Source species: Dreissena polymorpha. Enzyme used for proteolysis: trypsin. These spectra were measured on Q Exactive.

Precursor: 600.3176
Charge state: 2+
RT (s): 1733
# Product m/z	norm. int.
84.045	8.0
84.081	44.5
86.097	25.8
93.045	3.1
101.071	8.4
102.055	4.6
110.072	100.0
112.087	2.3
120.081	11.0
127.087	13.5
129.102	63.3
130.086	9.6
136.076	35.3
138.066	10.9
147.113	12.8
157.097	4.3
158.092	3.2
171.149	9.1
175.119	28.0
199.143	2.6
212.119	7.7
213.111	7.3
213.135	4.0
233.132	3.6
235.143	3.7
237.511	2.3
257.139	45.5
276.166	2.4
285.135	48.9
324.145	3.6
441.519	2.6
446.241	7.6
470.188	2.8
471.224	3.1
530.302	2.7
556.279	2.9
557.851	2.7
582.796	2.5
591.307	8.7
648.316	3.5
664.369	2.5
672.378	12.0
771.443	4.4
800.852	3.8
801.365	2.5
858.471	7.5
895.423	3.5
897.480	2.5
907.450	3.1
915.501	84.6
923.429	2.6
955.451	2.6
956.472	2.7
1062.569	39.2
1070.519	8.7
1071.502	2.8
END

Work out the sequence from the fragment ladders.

The precursor appears at m/z 600.3176 with charge 2+; its neutral mass is 1198.621 Da.

y series read C-terminus first; origin at water plus a proton (19.018):
y1 175.119: +156.101 = R
y(n) 530.302: +355.183 = residues not identified by this step
y(n) 672.378: +142.076 = tentatively A + A
y(n) 771.443: +99.065 = V
y(n) 858.471: +87.028 = S
y(n) 915.501: +57.030 = G
y(n) 1062.569: +147.068 = F
Beyond the last y ion, up to the whole peptide (MH+): 137.06 = H

That gives HFGSV[142.076 Da][355.183 Da]R; these steps do not settle the rest.

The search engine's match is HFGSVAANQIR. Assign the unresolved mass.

142.076: AA, 142.074 by calculation
355.183: NQI, 355.186 by calculation
Whole peptide: calculated 1198.621 Da, measured 1198.621.

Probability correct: 0.99
Identified fragments:
immonium H	110.07
y9	915.50
b2	285.14
a2	257.14
y10	1062.57
y1	175.12
immonium L/I	86.10
y6	672.38
immonium F	120.08
precursor-18^2	591.31
immonium Q	101.07
immonium Q-17	84.05
y8	858.47
y7	771.44
b3-18	324.15
y1-17	158.09
y4	530.30
immonium R-17	112.09